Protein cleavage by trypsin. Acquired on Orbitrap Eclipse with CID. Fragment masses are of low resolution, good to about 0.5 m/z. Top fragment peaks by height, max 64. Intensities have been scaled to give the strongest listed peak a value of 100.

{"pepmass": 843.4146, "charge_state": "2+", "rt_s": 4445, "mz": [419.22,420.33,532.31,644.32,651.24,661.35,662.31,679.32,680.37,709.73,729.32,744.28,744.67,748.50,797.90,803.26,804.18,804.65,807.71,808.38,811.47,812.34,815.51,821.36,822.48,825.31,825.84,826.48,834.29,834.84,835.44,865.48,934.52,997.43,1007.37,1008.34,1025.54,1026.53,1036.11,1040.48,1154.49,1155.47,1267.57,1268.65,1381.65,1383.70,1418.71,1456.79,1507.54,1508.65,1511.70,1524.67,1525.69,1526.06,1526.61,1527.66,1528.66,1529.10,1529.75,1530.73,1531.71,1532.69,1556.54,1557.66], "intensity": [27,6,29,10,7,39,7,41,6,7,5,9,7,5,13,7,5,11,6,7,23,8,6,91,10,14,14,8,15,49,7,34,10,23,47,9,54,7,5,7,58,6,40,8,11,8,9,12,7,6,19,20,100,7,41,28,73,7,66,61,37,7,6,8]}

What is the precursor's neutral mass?
It comes to 1684.815 Da, via (m/z − 1.00728) × 2.

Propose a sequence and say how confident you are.
[TMTpro]-NLFWC[Carbamidomethyl]PTC[Carbamidomethyl]QR
Posterior probability: 99%

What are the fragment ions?
419.22 is b1; 420.33 is b1+i; 532.31 is b2; 644.32 is y5-NH3; 661.35 is y5; 679.32 is b3; 680.37 is b3+i; 803.26 is y6-H2O; 821.36 is y6; 822.48 is y6+i; 834.84 is parent-H2O^2; 865.48 is b4; 1007.37 is y7; 1008.34 is y7+i; 1025.54 is b5; 1026.53 is b5+i; 1154.49 is y8; 1155.47 is y8+i; 1267.57 is y9; 1268.65 is y9+i; 1383.70 is b8; 1511.70 is b9

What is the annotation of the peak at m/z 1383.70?
The signal at m/z 1383.70 corresponds to b8, namely the first 8 residues (NLFWCPTC), charge 1+.